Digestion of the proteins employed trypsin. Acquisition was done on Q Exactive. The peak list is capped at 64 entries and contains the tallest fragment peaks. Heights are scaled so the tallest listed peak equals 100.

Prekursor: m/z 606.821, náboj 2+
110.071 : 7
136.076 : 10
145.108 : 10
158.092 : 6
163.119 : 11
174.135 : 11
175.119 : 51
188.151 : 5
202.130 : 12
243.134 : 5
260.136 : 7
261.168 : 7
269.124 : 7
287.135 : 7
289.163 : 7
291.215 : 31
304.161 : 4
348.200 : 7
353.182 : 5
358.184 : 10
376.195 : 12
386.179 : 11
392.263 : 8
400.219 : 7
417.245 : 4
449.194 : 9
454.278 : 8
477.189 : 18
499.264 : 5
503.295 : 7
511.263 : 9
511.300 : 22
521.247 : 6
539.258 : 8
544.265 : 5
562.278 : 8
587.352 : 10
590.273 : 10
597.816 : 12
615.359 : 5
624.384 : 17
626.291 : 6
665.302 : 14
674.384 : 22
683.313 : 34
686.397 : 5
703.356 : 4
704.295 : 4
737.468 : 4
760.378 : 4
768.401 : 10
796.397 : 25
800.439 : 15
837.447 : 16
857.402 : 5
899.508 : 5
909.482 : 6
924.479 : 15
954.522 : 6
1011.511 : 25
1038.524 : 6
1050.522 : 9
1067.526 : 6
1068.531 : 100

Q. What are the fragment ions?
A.
- 136.076: immonium Y
- 145.108: tag ion
- 158.092: y1-NH3
- 174.135: a1
- 175.119: y1
- 202.130: b1
- 243.134: int LE
- 261.168: a2
- 287.135: y2-NH3
- 289.163: b2
- 304.161: y2
- 348.200: a3
- 358.184: b3-H2O
- 376.195: b3
- 400.219: y3-NH3
- 417.245: y3
- 511.263: a4
- 521.247: b4-H2O
- 539.258: b4
- 587.352: y5
- 597.816: precursor-H2O(2+)
- 626.291: b5
- 665.302: b6-H2O
- 674.384: y6
- 683.313: b6
- 768.401: a7
- 796.397: b7
- 837.447: y7
- 909.482: b8
- 924.479: y8
- 1011.511: y9
- 1038.524: b9

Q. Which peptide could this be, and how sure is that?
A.
#1 [iTRAQ4plex]-GSSYSGLLER	very strong

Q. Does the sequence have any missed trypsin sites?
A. No missed cleavages.

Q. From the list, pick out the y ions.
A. y1, y2, y3, y5, y6, y7, y8 and y9.